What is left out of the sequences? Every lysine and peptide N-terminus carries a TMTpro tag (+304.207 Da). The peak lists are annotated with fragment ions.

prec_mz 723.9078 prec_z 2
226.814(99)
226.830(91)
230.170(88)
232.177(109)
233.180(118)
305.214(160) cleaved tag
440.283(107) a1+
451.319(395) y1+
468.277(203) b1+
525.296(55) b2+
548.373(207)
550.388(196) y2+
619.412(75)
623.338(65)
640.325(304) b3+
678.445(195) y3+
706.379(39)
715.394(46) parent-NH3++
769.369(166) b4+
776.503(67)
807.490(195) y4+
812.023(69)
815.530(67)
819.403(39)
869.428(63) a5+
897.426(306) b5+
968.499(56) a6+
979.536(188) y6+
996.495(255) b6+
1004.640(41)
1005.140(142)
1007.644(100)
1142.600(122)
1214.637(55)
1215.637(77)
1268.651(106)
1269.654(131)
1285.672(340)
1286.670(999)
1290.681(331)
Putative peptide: YGDEQVK
Match probability: 99%
Modifications: only the fixed ones | Theoretical neutral mass: 1445.8011 Da | Precursor mass error: -0.1 ppm | Explained intensity: 45% | Observed mass: 1445.801 Da | Order taken from the database: none

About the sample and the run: The digestion used trypsin. Mass spectrometer used: Orbitrap Fusion Lumos.